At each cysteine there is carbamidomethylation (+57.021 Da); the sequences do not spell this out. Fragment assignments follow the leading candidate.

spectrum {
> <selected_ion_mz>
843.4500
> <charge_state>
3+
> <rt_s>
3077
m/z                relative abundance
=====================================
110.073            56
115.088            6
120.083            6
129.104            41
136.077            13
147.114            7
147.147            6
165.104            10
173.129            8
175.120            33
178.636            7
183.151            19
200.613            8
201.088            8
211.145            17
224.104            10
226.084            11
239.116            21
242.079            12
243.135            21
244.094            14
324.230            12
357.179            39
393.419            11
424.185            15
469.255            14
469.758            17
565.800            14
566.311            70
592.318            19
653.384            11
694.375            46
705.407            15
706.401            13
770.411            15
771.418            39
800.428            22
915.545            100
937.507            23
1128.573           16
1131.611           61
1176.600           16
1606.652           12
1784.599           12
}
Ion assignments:
175.120 y1
937.507 y7
469.255 y7++
1131.611 y9
566.311 y9++
771.418 y13++
800.428 y21+++
243.135 b2
694.375 b6-H2O
183.151 internal PL-CO
201.088 internal AE
211.145 internal PL
226.084 internal EN-H2O
244.094 internal EN
357.179 internal LEN
110.073 imm. H
120.083 imm. F
Hits:
1) Q[+0.9840]ILENLSTSPLAEPPHFVEHIR	75%
2) QILEN[+0.9840]LSTSPLAEPPHFVEHIR	10%
Source protein: Protein N-terminal asparagine amidohydrolase (NTAN1, Q96AB6)

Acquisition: The analysed material came from Homo sapiens. The protease used was trypsin. Fragmentation = HCD.